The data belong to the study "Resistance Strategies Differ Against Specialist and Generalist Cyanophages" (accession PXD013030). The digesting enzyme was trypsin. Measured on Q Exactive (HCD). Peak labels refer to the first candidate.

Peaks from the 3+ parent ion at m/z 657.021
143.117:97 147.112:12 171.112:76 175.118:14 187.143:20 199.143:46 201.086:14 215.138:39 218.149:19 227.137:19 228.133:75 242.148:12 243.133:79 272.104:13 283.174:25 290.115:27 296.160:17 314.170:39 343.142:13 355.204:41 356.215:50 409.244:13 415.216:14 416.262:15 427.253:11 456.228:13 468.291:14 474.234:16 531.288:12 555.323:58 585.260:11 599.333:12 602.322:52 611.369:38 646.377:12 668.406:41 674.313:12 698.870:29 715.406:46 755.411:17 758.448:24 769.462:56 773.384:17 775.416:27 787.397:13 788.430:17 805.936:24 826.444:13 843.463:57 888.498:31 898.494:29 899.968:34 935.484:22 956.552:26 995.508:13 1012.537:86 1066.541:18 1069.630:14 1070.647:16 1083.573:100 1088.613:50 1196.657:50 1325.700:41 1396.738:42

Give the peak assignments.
{"y1 +K": 147.112, "y2 +A": 218.149, "y3 +H": 355.204, "y4 +L": 468.291, "y5 +S": 555.323, "y6 +L": 668.406, "y8 +ET": 898.494, "y9 +N": 1012.537, "y10 +A": 1083.573, "y11 +L": 1196.657, "y12 +E": 1325.700, "y13 +A": 1396.738, "y13(2+)": 698.870, "y14(2+) +L": 755.411, "y15(2+) +T": 805.936, "y17(2+) +GM": 899.968, "y18(2+) +A": 935.484, "b2 +VA": 171.112, "b3 +G": 228.133, "b8": 773.384, "y9-17": 995.508, "y10-17": 1066.541, "a2": 143.117, "internal TL-28": 187.143, "internal AE": 201.086, "internal TL": 215.138, "internal EL": 243.133, "internal GMT-18": 272.104, "internal GMT": 290.115, "internal LAE-18": 296.160, "internal LAE": 314.170, "internal TLAE": 415.216, "internal LAEL": 427.253}

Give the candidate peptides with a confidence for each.
VAGMTLAELANETLSLHAK (confident, 99%)

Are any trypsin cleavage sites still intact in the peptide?
None.

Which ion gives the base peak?
Ion y10 is the peak at m/z 1083.573: the last 10 residues (ANETLSLHAK), charge 1+.

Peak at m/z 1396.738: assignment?
The m/z 1396.738 peak is y13, meaning the last 13 residues (AELANETLSLHAK), charge 1+.